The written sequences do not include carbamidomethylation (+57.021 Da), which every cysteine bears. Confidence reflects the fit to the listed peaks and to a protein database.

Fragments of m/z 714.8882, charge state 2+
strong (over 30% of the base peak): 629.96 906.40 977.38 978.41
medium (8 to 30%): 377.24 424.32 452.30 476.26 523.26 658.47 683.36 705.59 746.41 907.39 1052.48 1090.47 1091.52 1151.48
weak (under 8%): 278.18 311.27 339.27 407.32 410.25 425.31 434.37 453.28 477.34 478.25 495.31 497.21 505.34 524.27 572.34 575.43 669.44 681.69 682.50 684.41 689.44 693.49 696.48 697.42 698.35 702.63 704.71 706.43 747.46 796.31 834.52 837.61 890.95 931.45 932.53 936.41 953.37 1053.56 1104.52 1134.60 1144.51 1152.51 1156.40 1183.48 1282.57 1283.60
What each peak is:
y2 +MK 278.18
y3 +V 377.24
y4 +V 476.26
y5 +V 575.43
y6 +N 689.44
y7 +G 746.41
y8 +C 906.40
y9 +A 977.38
y10 +L 1090.47
y12++ +PA 629.96
y13++ +G 658.47
b4 339.27
b5 +L 452.30
b6 +A 523.26
b7 +C 683.36
b10 +GNV 953.37
b11 +V 1052.48
b12 +V 1151.48
b13 +M 1282.57
y11-NH3 1144.51
b5-H2O 434.37
b6-H2O 505.34
b10-NH3 936.41
b12-NH3 1134.60
a4 311.27
a5 424.32
a6 495.31
precursor-H2O++ 705.59
b5 iso1 453.28
y4 iso1 477.34
b6 iso1 524.27
b7 iso1 684.41
y7 iso1 747.46
y8 iso1 907.39
y9 iso1 978.41
b11 iso1 1053.56
y10 iso1 1091.52
b12 iso1 1152.51
b13 iso1 1283.60
ID: LGPALACGNVVVMK [0.99]
Modifications: only the fixed ones; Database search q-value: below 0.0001; Order not fixed by the main ion series: P3-A4

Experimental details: Organism: Magallana gigas. Conditions of this sample: material: gill mitochondria; extract: phosphoprotein-enriched mitochondrial proteins. Peptides were produced with trypsin as the protease. Fragment masses are of low resolution, good to about 0.5 m/z.